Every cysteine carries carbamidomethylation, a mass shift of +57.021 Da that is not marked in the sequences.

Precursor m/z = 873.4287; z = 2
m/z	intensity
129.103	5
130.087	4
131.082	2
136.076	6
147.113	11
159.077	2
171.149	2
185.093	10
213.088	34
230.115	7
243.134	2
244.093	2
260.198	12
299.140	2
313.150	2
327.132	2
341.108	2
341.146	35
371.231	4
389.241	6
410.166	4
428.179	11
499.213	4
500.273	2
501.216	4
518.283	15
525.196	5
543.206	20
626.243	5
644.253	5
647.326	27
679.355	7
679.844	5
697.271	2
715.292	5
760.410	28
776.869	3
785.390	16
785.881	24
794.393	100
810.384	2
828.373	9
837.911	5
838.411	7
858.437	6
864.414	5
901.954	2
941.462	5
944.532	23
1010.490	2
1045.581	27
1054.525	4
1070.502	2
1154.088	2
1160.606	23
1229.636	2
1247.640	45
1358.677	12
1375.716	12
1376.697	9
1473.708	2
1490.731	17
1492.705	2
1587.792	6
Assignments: 147.113 y1 +K; 260.198 y2 +L; 389.241 y3 +E; 518.283 y4 +E; 647.326 y5 +E; 760.410 y6 +L; 944.532 y8 +AL; 1045.581 y9 +T; 1160.606 y10 +D; 1247.640 y11 +S; 1490.731 y13 +DQ; 1587.792 y14 +P; 794.393 y14++; 837.911 y15++ +S; 159.077 b2 +AS; 499.213 b5 +PDQ; 129.103 y1-H2O; 130.087 y1-NH3; 371.231 y3-H2O; 500.273 y4-H2O; 1229.636 y11-H2O; 1358.677 y12-NH3; 679.355 y12-H2O++; 679.844 y12-NH3++; 1473.708 y13-NH3; 785.390 y14-H2O++; 785.881 y14-NH3++; 131.082 a2; 864.414 p-H2O++; 185.093 SP internal; 213.088 PD internal; 243.134 LE internal; 244.093 DQ internal; 341.146 PDQ internal; 428.179 SPDQ internal; 543.206 PDQSD internal; 644.253 PDQSDT internal; 838.411 y15++ isotope
Ranked matches:
- ASPDQSDTALLEEELK - 0.99
Mods: none
Calculated monoisotopic mass: 1744.8367 Da
Precursor error: +3.5 ppm
Intensity explained: 84%
Backbone bonds with an ion: 13 of 15
Protein match: Glucose 1,6-bisphosphate synthase (PGM2L1, Q6PCE3)
Residues: 584-599
Observed mass: 1744.843 Da
Residues whose order the peaks leave open: D4-Q5, A9-L10

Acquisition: Sample species: Homo sapiens. Fragmentation = HCD.